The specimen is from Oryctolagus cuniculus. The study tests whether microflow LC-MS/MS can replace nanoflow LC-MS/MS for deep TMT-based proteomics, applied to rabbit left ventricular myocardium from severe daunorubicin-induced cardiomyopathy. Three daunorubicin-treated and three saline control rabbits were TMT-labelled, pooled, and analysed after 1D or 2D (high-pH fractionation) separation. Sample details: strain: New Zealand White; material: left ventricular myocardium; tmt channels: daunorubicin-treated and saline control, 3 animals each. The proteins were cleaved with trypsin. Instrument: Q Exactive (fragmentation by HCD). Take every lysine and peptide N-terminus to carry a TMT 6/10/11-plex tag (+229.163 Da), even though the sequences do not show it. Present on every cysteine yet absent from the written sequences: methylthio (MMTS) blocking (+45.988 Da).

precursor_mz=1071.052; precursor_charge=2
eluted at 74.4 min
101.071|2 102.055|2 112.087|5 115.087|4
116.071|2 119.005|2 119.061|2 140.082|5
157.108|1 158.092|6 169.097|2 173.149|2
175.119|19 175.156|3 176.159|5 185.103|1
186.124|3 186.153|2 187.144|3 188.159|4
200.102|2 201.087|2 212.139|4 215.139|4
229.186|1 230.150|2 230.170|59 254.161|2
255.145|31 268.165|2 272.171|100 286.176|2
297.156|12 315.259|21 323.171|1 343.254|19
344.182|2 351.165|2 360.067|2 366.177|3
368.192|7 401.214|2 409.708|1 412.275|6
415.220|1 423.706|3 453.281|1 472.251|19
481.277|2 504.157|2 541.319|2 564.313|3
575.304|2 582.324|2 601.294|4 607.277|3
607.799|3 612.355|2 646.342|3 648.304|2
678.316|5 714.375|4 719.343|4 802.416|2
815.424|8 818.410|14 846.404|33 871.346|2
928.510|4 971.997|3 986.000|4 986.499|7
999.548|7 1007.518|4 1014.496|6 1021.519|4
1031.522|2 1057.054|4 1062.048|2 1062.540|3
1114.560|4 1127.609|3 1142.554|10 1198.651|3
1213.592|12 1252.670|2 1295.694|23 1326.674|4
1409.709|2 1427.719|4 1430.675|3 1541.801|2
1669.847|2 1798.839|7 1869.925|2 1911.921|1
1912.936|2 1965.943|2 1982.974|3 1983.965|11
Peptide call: no reliable match
Measured neutral mass: 2140.089 Da